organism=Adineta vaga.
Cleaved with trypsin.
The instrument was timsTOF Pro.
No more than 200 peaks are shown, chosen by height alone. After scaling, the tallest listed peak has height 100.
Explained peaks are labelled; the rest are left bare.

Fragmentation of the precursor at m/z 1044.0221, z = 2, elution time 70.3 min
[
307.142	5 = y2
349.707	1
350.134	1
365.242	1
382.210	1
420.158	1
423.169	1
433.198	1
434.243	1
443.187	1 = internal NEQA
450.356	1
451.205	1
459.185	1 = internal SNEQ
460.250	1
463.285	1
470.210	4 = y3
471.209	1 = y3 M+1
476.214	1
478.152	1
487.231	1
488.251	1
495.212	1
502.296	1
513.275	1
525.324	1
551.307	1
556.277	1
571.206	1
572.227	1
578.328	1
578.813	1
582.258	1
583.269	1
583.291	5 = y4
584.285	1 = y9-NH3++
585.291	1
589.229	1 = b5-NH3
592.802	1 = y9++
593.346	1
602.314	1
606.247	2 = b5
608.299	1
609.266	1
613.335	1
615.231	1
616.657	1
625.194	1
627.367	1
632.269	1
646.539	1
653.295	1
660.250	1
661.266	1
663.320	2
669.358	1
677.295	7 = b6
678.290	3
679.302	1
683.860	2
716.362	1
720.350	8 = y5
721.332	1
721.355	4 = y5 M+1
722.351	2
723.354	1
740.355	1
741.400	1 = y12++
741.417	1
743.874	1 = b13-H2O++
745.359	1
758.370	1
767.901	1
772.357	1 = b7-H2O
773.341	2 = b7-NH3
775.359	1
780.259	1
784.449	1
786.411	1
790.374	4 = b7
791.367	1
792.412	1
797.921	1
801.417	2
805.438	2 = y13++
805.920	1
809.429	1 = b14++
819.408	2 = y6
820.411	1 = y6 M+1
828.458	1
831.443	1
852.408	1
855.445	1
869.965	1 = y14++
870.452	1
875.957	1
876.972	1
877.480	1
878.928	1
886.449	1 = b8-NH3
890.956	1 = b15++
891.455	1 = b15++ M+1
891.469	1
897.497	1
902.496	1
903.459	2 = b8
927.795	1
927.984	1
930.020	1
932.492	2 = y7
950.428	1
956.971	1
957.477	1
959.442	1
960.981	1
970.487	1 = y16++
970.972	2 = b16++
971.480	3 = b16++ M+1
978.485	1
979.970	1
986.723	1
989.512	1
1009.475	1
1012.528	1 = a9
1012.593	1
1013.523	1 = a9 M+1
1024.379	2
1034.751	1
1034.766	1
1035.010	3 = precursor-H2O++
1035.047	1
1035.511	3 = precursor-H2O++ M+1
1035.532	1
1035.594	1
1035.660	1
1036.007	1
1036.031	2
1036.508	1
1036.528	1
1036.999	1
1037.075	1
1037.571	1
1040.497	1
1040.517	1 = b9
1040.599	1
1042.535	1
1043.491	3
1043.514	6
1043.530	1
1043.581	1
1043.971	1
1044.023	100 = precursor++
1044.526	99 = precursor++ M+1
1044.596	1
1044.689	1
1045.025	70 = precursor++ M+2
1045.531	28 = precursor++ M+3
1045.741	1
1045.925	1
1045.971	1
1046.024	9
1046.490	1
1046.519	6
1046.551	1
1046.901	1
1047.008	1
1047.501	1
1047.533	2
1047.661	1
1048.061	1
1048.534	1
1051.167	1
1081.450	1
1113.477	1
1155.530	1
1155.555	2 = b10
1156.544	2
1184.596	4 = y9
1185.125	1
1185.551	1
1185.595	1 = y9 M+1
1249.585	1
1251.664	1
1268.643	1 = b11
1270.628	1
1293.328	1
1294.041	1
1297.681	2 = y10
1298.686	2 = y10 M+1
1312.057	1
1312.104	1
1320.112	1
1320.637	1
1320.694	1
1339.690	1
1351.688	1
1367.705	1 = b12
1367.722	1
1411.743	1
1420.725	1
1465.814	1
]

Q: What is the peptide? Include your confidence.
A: FSNEQALLHDLVHIYC[Carbamidomethyl]K [almost certain]